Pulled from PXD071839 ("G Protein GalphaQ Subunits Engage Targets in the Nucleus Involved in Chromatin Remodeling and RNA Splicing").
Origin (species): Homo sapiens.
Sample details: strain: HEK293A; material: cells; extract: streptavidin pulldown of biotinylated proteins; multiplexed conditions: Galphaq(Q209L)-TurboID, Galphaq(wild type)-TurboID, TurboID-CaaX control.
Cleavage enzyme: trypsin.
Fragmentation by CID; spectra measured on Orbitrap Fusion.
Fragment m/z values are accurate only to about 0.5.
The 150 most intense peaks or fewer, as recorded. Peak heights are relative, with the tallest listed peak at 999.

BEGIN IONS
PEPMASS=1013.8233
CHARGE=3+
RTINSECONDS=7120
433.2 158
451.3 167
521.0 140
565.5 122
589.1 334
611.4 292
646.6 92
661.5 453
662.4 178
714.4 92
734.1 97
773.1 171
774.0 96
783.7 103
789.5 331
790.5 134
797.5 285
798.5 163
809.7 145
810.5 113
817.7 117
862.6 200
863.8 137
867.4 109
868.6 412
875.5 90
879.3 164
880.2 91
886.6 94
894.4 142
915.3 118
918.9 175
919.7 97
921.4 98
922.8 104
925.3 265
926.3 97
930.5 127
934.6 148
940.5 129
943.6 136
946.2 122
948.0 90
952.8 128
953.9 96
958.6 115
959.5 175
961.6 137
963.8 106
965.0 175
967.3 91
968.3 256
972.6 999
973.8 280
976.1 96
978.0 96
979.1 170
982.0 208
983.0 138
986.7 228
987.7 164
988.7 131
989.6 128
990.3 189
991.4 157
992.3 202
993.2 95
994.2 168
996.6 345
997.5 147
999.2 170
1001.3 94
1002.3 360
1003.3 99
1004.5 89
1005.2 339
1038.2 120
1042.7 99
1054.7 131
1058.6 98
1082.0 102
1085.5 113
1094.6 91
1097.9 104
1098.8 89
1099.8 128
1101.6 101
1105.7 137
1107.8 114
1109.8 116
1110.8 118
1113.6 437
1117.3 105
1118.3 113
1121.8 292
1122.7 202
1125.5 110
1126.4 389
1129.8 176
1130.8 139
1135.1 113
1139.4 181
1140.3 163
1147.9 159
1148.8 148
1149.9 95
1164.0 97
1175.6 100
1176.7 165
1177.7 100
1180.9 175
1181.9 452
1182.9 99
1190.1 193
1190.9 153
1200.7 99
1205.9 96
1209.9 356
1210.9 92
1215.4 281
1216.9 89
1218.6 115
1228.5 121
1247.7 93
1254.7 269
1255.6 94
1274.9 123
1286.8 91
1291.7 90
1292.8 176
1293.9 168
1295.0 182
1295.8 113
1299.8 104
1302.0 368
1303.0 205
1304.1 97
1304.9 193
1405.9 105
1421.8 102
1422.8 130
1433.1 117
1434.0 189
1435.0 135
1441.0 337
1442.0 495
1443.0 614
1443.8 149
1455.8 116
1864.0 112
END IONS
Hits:
1) (+304.21)-QLDQ(+0.98)PTAAYEYYDAGNHWC(+57.02)K(+304.21) (25%)
2) (+304.21)-QLDQPTAAYEYYDAGN(+0.98)HWC(+57.02)K(+304.21) (10%)
These differ only in where the modification sits.
Annotation (top candidate): 451.3 y1 | 611.4 y2 | 797.5 y3 | 934.6 y4 | 1105.7 y6 | 1176.7 y7 | 589.1 y7^2+ | 1291.7 y8 | 809.7 y10^2+ | 1125.5 y16^2+ | 1190.1 y17^2+ | 1247.7 y18^2+ | 661.5 b3 | 1422.8 b10 | 1864.0 b13 | 968.3 b14^2+ | 996.6 b15^2+ | 1215.4 b18^2+ | 433.2 b1 or y1-H2O | 662.4 b3 isotope | 798.5 y3 isotope | 1177.7 y7 isotope